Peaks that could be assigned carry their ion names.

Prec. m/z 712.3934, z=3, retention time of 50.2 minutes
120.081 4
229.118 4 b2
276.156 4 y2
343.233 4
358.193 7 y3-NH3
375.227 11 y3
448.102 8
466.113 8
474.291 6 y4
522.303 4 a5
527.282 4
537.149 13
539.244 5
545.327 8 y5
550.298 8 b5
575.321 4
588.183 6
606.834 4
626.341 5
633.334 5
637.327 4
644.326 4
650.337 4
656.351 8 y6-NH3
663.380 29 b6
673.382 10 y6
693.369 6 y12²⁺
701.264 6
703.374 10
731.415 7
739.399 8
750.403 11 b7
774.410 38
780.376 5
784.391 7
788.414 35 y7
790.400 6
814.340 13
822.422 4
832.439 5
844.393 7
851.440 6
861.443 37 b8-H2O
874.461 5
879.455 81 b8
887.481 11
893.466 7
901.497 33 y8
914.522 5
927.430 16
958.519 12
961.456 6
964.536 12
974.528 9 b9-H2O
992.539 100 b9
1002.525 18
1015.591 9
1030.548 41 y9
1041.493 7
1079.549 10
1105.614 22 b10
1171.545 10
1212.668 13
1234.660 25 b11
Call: VEIAHLSELIELDQAVVEK (almost certain, 99%)
Molecular formula: C95H159N23O32
Mass error: +2.9 ppm
Matched intensity: 59%
Bond coverage: 14 of 18
From protein: PCI domain-containing protein (PPAR00522_LOCUS14020, A0A7S0V359)
Neutral mass: 2134.158 Da
Order not shown by the fragments: V1-E2, I3-H5, E18-K19

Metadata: Species sampled: Polytomella sp. SAG 198.80. Sample conditions: strain: SAG 198.80; material: cells; medium: HBP medium with butyrate (1 gC/L); time: exponential growth phase. Proteolysis was carried out with trypsin. Instrument for these spectra: Q Exactive HF.